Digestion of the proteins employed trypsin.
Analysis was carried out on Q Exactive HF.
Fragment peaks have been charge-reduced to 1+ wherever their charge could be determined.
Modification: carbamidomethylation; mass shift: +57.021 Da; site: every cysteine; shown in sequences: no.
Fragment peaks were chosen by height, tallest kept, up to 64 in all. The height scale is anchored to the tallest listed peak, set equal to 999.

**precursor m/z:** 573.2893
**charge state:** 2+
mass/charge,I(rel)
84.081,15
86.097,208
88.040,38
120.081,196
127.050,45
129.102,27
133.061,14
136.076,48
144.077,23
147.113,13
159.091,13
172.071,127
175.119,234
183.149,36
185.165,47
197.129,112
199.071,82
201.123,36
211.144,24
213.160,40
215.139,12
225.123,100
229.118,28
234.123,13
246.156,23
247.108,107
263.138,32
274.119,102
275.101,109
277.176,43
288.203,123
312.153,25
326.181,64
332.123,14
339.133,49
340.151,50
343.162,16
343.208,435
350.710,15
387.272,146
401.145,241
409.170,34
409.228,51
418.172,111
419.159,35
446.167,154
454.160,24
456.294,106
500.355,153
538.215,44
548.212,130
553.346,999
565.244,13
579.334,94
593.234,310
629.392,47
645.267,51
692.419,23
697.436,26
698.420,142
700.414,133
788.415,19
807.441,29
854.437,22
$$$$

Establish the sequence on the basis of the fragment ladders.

A precursor at m/z 573.2893 with charge 2+ means a neutral mass of 1144.564 Da.

y series from the C-terminal end, starting value H2O + H+ (19.018):
y1 175.119: +156.101 = R
y2 246.156: +71.037 = A
y3 343.208: +97.052 = P
y4 456.294: +113.086 = L/I
y5 553.346: +97.052 = P
y6 700.414: +147.068 = F
MH+ - last y ion: 445.16 = a gap, not read here

b series (read from the N-terminus; start 1.007, a proton):
b(n) 275.101: +274.094 = a gap, not read here
b(n) 332.123: +57.022 = G
b(n) 446.167: +114.044 = N
b(n) 593.234: +147.067 = F

These steps get as far as <gap 274.094>GNFPLPAR, leaving the gaps open. Mass does not tell L from I, so L stands for either.

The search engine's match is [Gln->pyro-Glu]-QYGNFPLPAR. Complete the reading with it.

- [Gln->pyro-Glu]-QY: calculated 274.095, observed 274.094
The whole peptide comes to 1144.567 Da, against 1144.564 measured.

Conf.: 99%
Annotation:
m/z 86.097: imm L/I
m/z 120.081: imm F
m/z 136.076: imm Y
m/z 144.077: internal GN-CO
m/z 172.071: internal GN
m/z 175.119: y1
m/z 183.149: internal PL-CO
m/z 211.144: internal PL
m/z 246.156: y2
m/z 247.108: a2
m/z 275.101: b2
m/z 277.176: y5 2+
m/z 326.181: y3-NH3
m/z 332.123: b3
m/z 343.208: y3
m/z 350.710: y6 2+
m/z 418.172: a4
m/z 446.167: b4
m/z 456.294: y4
m/z 553.346: y5
m/z 565.244: a5
m/z 593.234: b5
m/z 700.414: y6